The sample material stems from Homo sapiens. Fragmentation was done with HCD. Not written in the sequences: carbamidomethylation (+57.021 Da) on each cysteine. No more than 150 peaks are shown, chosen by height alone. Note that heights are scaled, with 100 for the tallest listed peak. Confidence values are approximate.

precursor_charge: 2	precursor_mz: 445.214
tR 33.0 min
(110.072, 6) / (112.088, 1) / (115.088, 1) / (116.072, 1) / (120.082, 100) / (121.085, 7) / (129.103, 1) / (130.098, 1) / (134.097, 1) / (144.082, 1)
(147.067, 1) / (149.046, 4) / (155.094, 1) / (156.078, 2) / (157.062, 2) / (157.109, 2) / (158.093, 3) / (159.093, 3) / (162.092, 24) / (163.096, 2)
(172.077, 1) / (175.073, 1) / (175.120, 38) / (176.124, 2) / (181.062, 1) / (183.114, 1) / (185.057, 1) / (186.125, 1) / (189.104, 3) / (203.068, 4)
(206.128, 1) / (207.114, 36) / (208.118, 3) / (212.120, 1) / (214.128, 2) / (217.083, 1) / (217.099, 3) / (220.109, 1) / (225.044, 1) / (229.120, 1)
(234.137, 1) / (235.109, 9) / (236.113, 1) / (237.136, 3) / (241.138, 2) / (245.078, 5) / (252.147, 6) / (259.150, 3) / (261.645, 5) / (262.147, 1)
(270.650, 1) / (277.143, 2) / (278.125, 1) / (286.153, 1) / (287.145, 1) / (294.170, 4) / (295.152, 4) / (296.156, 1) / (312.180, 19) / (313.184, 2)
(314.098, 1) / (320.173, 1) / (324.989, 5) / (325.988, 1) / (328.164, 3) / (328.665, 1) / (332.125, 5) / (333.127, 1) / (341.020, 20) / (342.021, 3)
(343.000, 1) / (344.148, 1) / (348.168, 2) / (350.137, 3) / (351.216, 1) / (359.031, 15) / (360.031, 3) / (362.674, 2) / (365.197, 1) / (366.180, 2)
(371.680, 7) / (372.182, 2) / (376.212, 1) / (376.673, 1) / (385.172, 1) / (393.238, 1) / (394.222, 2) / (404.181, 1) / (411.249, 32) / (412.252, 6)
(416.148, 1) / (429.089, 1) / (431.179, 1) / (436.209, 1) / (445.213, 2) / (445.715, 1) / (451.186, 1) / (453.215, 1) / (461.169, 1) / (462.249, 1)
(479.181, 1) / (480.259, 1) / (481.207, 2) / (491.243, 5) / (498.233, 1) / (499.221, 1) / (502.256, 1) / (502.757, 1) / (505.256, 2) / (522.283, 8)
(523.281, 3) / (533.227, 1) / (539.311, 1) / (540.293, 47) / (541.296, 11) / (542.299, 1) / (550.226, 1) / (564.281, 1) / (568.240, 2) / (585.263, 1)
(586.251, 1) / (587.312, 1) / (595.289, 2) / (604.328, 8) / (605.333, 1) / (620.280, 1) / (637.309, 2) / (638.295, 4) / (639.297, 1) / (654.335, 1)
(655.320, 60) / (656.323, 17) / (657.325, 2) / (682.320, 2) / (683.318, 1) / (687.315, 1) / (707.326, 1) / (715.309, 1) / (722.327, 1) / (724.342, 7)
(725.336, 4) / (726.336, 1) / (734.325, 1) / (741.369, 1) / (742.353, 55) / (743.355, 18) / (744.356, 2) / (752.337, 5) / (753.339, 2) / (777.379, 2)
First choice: FSDQ(deam)VHR 99%
PTMs: deamidation on Q4; Molecular formula: C38H56N12O13; Monoisotopic mass: 888.4090 Da; Share of listed intensity explained: 76%; From protein: 1-aminocyclopropane-1-carboxylate synthase-like protein 1 (ACCS, Q96QU6); Species: Homo sapiens; Order not fixed by the main ion series: none
Fragment ions: 110.072 -> imm. H | 112.088 -> imm. R-NH3 | 120.082 -> imm. F | 121.085 -> imm. F M+1 | 157.109 -> y1-H2O | 158.093 -> y1-NH3 | 175.073 -> internal SD-CO | 175.120 -> y1 | 176.124 -> y1 M+1 | 185.057 -> internal SD-H2O | 203.068 -> internal SD | 207.114 -> a2 | 208.118 -> a2 M+1 | 217.083 -> internal DQ(deam)-CO | 217.099 -> b2-H2O | 229.120 -> internal Q(deam)V | 235.109 -> b2 | 236.113 -> b2 M+1 | 237.136 -> internal VH | 245.078 -> internal DQ(deam) | 270.650 -> y4(2+) | 294.170 -> y2-H2O | 295.152 -> y2-NH3 | 296.156 -> y2-NH3 M+1 | 312.180 -> y2 | 313.184 -> y2 M+1 | 328.164 -> y5(2+) | 328.665 -> y5(2+) M+1 | 332.125 -> b3-H2O | 333.127 -> b3-H2O M+1 | 344.148 -> internal DQ(deam)V | 350.137 -> b3 | 362.674 -> y6-H2O(2+) | 366.180 -> internal Q(deam)VH | 371.680 -> y6(2+) | 372.182 -> y6(2+) M+1 | 393.238 -> y3-H2O | 394.222 -> y3-NH3 | 411.249 -> y3 | 412.252 -> y3 M+1 | 431.179 -> internal SDQ(deam)V | 436.209 -> prec-H2O(2+) | 445.213 -> prec(2+) | 445.715 -> prec(2+) M+1 | 451.186 -> a4 | 461.169 -> b4-H2O | 479.181 -> b4 | 481.207 -> internal DQ(deam)VH | 522.283 -> y4-H2O | 523.281 -> y4-H2O M+1 | 540.293 -> y4 | 541.296 -> y4 M+1 | 542.299 -> y4 M+2 | 637.309 -> y5-H2O | 638.295 -> y5-NH3 | 639.297 -> y5-NH3 M+1 | 655.320 -> y5 | 656.323 -> y5 M+1 | 657.325 -> y5 M+2 | 687.315 -> a6 | 715.309 -> b6 | 724.342 -> y6-H2O | 742.353 -> y6 | 743.355 -> y6 M+1 | 744.356 -> y6 M+2